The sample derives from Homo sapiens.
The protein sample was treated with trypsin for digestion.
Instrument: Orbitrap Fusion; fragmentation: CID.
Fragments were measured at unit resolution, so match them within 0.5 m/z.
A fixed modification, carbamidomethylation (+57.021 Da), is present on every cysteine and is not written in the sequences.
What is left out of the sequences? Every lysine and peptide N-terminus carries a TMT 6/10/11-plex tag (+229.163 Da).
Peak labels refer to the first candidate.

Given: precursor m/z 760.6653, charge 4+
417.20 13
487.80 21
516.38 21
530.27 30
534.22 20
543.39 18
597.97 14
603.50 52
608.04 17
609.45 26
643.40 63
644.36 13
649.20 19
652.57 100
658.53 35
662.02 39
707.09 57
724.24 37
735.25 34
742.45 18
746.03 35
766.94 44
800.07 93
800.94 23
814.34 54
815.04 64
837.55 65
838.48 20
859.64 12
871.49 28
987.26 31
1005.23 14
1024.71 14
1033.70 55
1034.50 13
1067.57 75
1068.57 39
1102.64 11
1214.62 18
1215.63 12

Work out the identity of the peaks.
417.20 is y4; 530.27 is y5; 643.40 is y6; 742.45 is y7; 871.49 is y8; 1067.57 is y10; 534.22 is y10++; 1214.62 is y11; 608.04 is y11++; 658.53 is y12++; 707.09 is y13++; 859.64 is y16++; 1005.23 is y18++; 1033.70 is y19++; 735.25 is y20+++; 487.80 is b6++; 516.38 is b7++; 597.97 is b8++; 662.02 is b9++; 746.03 is b11++; 814.34 is b12++; 543.39 is b12+++; 609.45 is b14+++; 987.26 is b15++; 800.07 is b19+++; 1024.71 is y19-H2O++; 837.55 is b5 or b20+++; 644.36 is y6 M+1; 1068.57 is y10 M+1; 1215.63 is y11 M+1

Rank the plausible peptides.
* YAFLLHGYQPAHPTFPVEVLINAGR [99%]

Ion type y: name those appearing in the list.
y4, y5, y6, y7, y8, y10, y11, y12, y13, y16, y18, y19 and y20.